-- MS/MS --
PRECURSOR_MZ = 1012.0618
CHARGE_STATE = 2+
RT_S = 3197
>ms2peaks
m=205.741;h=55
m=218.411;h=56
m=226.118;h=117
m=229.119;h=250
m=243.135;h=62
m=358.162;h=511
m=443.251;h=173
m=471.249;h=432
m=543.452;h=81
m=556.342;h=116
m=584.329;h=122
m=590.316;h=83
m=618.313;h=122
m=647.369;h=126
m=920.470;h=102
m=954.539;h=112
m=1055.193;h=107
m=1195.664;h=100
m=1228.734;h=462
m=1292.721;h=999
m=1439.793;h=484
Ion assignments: 1292.721 = y11; 358.162 = b3; 1439.793 = y12; 1228.734 = y11-CH4SO; 471.249 = b4; 229.119 = b2; 443.251 = a4; 584.329 = b5; 226.118 = int PQ; 954.539 = y8; 1195.664 = y10; 243.135 = int EI
ID: LDEIIFPQISSFLM(ox)LIK
Conf.: very likely
Lower-ranked matches: nothing close
Modifications: oxidation on M14
Molecular formula: C96H155N19O26S
Precursor mass error: -1.0 ppm
Explained intensity: 82%
Cleavages seen: 7 of 16

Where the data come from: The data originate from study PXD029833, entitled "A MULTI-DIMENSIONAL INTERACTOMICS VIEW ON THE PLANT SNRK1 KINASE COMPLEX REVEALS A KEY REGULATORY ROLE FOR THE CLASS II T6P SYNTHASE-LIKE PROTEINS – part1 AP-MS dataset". The biological material was derived from Arabidopsis thaliana. The peptides come from proteins digested with trypsin.